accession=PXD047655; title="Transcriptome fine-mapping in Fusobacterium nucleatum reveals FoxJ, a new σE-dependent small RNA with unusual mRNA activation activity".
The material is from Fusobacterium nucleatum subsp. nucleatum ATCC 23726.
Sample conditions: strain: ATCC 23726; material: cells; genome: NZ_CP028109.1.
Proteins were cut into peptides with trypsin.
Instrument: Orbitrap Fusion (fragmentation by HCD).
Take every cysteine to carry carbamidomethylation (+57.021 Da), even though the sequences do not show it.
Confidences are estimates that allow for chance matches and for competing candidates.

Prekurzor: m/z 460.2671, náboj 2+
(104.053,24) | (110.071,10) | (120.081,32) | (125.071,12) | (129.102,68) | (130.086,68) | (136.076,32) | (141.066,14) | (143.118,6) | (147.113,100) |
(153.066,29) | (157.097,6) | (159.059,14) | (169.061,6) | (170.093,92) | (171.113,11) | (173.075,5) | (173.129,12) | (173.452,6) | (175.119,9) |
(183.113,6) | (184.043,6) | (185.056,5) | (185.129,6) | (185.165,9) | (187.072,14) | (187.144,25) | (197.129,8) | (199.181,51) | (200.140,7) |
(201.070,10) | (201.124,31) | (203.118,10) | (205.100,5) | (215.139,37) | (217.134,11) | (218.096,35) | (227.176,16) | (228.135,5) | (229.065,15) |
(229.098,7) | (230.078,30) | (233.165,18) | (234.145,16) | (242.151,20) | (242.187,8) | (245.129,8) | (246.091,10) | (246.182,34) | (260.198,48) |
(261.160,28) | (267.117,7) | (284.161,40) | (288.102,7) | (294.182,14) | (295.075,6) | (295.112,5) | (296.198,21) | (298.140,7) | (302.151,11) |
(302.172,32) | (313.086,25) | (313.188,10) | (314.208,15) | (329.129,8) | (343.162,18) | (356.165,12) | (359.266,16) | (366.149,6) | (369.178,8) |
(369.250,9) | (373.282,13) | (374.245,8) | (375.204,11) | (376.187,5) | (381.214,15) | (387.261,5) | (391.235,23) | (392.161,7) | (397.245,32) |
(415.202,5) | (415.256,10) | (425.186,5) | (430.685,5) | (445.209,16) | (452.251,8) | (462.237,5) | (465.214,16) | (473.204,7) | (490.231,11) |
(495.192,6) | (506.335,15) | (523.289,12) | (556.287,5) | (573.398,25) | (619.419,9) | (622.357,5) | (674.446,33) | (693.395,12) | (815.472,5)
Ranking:
* AN[Deamidated]NLFIVK: 95%
Elemental formula: C43H70N10O12
Error: +2.4 ppm
Share of listed intensity explained: 21%
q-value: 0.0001
From protein: Ethanolamine ammonia-lyase small subunit (eutC, Q8RH35)
Position in protein: 118-125
Protein's organism: Fusobacterium nucleatum
Marked peaks:
- y1 +K, 147.11
- y2 +V, 246.18
- y3 +I, 359.27
- y4 +F, 506.34
- y5 +L, 619.42
- b2 +AN[Deamidated], 187.07
- y1-H2O, 129.10
- y1-NH3, 130.09
- b2-H2O, 169.06
- immonium F, 120.08